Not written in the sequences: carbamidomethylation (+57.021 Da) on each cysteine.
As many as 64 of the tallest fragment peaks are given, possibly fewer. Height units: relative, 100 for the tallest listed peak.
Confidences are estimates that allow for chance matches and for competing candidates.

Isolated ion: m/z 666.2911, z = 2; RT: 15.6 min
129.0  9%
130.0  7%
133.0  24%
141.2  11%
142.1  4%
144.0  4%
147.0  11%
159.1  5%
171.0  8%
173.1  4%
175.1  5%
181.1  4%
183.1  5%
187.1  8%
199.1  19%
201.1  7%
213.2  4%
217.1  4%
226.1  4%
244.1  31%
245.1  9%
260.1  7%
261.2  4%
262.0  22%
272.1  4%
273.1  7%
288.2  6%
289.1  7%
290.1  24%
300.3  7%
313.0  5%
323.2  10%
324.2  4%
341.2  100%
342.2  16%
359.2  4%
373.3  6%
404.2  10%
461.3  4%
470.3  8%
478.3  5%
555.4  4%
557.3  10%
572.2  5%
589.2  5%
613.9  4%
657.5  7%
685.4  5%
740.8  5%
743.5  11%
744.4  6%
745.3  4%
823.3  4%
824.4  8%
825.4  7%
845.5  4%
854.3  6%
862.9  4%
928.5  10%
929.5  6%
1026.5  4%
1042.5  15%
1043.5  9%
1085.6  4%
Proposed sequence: CENGQWSEPPK
Assignment confidence: confident
Theoretical neutral mass: 1330.5612 Da
Error: +4.8 ppm
Matched intensity: 57%
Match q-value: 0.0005
Precursor neutral mass: 1330.568 Da
Residues the ladder does not order: C1-E2
Peak annotations: a1 = 133.0; y1 = 147.0; imm(W) = 159.1; y2-H2O = 226.1; y2 = 244.1; a2 = 262.0; b2-H2O = 272.1; b2 = 290.1; y3-H2O = 323.2; y3 = 341.2; b3 = 404.2; b4 = 461.3; y4 = 470.3; y5 = 557.3; b5-NH3 = 572.2; b5 = 589.2; y6 = 743.5; y6 isotope = 744.4; y7-NH3 = 854.3; y8 = 928.5; y8 isotope = 929.5; y9 = 1042.5; y9 isotope = 1043.5

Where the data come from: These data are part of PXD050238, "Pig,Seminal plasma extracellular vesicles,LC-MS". organism=Sus scrofa domesticus. Sample conditions: strain: Yorkshire; material: seminal plasma extracellular vesicles; extract: ultracentrifugation-isolated vesicles, urea lysis, FASP trypsin digest. For digestion, trypsin was used. The measurements used Orbitrap Fusion as the mass spectrometer and HCD for fragmentation. The fragment scans are low resolution (about ±0.5 m/z).